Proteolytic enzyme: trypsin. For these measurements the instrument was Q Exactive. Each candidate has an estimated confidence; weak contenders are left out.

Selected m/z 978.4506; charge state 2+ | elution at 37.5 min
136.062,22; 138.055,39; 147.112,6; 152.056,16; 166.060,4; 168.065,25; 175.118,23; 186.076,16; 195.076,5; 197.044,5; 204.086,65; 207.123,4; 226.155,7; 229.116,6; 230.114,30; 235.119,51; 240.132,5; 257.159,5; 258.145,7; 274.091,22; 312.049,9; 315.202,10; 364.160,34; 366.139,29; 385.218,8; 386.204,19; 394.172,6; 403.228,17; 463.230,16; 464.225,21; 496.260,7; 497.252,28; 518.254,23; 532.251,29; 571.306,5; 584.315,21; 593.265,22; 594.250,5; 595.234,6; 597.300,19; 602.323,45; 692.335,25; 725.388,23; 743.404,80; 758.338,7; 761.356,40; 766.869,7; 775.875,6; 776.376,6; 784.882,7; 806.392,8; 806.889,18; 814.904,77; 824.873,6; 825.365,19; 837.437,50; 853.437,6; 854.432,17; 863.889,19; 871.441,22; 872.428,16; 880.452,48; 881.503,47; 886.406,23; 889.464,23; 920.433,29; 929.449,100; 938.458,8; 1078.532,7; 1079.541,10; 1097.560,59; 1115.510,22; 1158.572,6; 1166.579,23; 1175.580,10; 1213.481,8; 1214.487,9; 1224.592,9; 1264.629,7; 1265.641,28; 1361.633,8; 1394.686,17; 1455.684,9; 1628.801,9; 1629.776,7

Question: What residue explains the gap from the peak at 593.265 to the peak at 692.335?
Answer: Here the gap is 99.070, a match for valine (V) with its residue mass of 99.068.

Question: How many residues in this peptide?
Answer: The peptide is 16 residues long.

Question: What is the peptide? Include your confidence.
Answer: TQPHEVS[+79.9663]PEQPKDQQK
Conf.: 99%

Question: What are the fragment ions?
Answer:
929.449  precursor-H3PO4²⁺
743.404  y6
814.904  y14-H3PO4²⁺
1097.560  y9
235.119  PH internal
761.356  b7-H3PO4
364.160  PHE internal
230.114  b2
1265.641  y11-H3PO4
692.335  b6
518.254  y4
1166.579  y10-H3PO4
725.388  y6-H2O
1115.510  b10-H3PO4
593.265  b5
464.225  b4
863.889  y14²⁺
386.204  y3-NH3
597.300  PKDQQ internal
1394.686  y12-H3PO4
403.228  y3
854.432  y7-NH3
463.230  PHEV internal
1079.541  y9-H2O
1214.487  b10 iso1
1628.801  y14-H3PO4
1455.684  b13-H3PO4
385.218  y3-H2O
1213.481  b10
258.145  y2-NH3
226.155  PK internal
853.437  y7-H2O
147.112  y1
229.116  EV internal
257.159  y2-H2O
207.123  PH-CO internal

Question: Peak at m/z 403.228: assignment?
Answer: The signal at m/z 403.228 corresponds to y3, namely the last 3 residues (QQK), charge 1+.

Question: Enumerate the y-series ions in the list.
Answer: y1, y3, y4, y6, y9 and y14.